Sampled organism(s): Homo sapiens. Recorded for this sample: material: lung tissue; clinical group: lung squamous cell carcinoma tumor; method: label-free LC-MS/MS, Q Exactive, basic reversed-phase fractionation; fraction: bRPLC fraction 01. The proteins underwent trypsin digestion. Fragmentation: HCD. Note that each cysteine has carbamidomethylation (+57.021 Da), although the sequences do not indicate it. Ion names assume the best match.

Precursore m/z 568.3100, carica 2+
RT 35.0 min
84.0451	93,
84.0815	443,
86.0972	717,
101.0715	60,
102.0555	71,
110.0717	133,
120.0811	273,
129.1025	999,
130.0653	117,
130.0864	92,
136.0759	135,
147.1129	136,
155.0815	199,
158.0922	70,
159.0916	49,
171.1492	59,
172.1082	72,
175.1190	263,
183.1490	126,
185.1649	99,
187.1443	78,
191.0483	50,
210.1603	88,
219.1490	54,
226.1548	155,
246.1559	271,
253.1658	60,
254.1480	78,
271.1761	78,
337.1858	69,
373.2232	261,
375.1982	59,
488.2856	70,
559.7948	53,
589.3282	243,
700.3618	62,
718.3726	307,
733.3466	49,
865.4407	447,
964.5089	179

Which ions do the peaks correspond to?
ion	m/z
imm(L/I)	86.0972
y7	865.4407
imm(K-NH3)	84.0815
y6	718.3726
imm(F)	120.0811
y2	246.1559
y1	175.1190
y5	589.3282
y8	964.5089
imm(E-H2O)	84.0451
b2	271.1761
b2-NH3	254.1480
b1	172.1082
imm(E)	102.0555
y1-NH3	158.0922
y4	488.2856
y6-H2O	700.3618
b2-H2O	253.1658
y3	375.1982
p-NH3++	559.7948

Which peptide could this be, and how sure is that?
(carb)-KVFETLEAR
Certainty: 99%
Next best: -

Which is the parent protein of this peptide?
Nuclear factor NF-kappa-B p105 subunit (NFKB1, P19838), residues 148 to 156.

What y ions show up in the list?
y1, y2, y3, y4, y5, y6, y7 and y8.

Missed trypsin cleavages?
Yes, 1: after K1.

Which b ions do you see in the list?
b1 and b2.